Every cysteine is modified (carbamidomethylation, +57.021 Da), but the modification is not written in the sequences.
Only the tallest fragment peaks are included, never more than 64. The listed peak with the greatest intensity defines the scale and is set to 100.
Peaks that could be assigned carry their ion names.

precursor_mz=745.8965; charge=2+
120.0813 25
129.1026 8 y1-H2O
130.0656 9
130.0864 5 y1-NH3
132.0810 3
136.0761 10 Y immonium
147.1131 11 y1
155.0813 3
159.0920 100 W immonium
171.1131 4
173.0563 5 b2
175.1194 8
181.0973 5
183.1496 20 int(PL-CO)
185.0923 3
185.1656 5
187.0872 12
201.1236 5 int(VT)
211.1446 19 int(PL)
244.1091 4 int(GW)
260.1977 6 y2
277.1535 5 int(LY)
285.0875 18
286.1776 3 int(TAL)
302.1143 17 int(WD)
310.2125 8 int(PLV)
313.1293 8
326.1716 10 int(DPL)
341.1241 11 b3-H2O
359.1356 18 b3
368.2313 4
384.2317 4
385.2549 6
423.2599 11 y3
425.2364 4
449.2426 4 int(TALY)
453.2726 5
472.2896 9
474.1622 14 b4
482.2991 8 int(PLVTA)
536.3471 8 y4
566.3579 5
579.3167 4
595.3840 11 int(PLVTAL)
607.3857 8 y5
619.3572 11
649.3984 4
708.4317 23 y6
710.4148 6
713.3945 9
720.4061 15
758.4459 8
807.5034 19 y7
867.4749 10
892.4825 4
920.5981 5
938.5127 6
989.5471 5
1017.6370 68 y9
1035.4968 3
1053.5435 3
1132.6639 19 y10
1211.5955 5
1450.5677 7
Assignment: DGWDPLVTALYLK 99%
Mods: none | Calculated mass: 1489.7817 Da | Error: -2.2 ppm | Bond coverage: 10 of 12 | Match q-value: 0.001 | Protein: Uncharacterized protein (SMACR_05423, A0A8S8ZIX9) | Protein positions: 252-264 | Precursor neutral mass: 1489.778 Da

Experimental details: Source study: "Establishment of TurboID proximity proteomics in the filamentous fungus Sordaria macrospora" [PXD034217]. The sample was obtained from Sordaria macrospora. Recorded for this sample: material: mycelium; medium: Sordaria Westergaard's medium with 50 nM biotin and 40 mg/L arginine; time: 4 days growth; treatment: biotin boost 10 µM, 30 min; extract: biotin affinity purification (Strep-Tactin). Protease: trypsin. Acquisition was done on Q Exactive HF. The peak lists were processed by MaxQuant, which moves fragments of known charge to their 1+ m/z.